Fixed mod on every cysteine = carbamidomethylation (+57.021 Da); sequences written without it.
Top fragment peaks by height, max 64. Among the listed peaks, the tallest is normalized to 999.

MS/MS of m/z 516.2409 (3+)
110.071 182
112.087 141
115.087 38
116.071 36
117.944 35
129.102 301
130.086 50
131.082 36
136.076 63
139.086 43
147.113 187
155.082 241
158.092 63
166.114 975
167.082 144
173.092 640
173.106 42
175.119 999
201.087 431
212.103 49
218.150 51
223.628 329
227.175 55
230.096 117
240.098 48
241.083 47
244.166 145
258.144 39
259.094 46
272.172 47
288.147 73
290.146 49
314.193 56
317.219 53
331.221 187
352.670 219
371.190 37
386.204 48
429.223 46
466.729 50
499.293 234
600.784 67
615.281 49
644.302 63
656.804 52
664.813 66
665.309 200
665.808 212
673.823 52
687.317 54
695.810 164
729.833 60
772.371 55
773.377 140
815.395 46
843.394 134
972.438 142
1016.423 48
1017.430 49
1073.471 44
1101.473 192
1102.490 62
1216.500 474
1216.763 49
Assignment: AEEERVEEEDRR
Posterior probability: 0.99
Alternatives: none in contention
Matched intensity: 66%; Bonds covered: 7 of 11; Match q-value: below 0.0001
Labelled peaks: immonium R-NH3 112.087; y1-NH3 158.092; y2++ 166.114; a2 173.092; y1 175.119; b2 201.087; y3++ 223.628; EE-H2O internal 241.083; EE internal 259.094; y4++ 288.147; y2-NH3 314.193; y2 331.221; y5++ 352.670; y3-NH3 429.223; y7++ 466.729; y9-NH3++ 600.784; b5 615.281; y10-H2O++ 664.813; y10-NH3++ 665.309; y10-NH3++ isotope 665.808; y10++ 673.823; y11-NH3++ 729.833; a7 815.395; b7 843.394; b8 972.438; a9 1073.471; b9 1101.473; b10 1216.500

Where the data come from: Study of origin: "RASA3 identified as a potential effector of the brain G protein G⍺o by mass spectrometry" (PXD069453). The specimen is from Mus musculus. The sample: material: whole brain lysate immunoprecipitate; treatment: anti-Gαo IP, GTPγS; dose: 100 µM nucleotide; extract: gel plug in-gel tryptic digest. Digestion of the proteins employed trypsin. The instrument used was Q Exactive Plus.